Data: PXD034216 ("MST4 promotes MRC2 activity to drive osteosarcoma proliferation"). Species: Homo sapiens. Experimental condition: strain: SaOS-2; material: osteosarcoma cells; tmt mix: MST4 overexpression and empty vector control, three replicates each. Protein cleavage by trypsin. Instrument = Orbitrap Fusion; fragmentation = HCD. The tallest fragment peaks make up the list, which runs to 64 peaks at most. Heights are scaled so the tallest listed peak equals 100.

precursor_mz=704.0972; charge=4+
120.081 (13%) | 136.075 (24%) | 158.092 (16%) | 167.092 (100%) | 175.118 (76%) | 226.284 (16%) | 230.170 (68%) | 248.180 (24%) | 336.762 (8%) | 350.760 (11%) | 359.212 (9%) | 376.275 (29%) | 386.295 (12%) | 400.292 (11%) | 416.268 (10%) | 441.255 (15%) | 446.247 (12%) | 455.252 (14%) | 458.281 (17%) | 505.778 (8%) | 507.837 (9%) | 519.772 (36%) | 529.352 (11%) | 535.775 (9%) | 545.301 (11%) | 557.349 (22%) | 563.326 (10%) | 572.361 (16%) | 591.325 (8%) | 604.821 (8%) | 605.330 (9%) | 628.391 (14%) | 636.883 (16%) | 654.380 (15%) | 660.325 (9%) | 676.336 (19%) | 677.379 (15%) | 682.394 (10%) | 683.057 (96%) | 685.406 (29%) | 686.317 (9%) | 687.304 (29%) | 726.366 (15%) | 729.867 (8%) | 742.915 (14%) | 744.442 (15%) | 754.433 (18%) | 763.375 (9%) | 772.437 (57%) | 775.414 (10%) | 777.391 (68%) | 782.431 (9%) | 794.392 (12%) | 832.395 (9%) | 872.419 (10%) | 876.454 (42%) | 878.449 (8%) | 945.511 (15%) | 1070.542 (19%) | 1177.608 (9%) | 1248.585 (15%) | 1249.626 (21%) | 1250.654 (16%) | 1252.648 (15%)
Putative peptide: (tmt)-EVVAGSHELGQDYEH(cam)VTMLQER
Match probability: 90%
Next best: none
Chemical formula: C117[13C]4H190N33[15N]O41S
Calculated monoisotopic mass: 2812.3653 Da
Precursor mass error: -2.0 ppm
Species: Homo sapiens
Interpreted peaks:
175.118,y1
545.301,y4
676.336,y5
777.391,y6
876.454,y7
1070.542,y8
535.775,y8++
359.212,b1
458.281,b2
557.349,b3
628.391,b4
685.406,b5
772.437,b6
455.252,b7++
519.772,b8++
604.821,b10++
726.366,b12++
872.419,b14++
158.092,y1-NH3
754.433,b6-H2O
446.247,b7-H2O++
529.352,a3
744.442,a6
136.075,imm(Y)
230.170,whole tag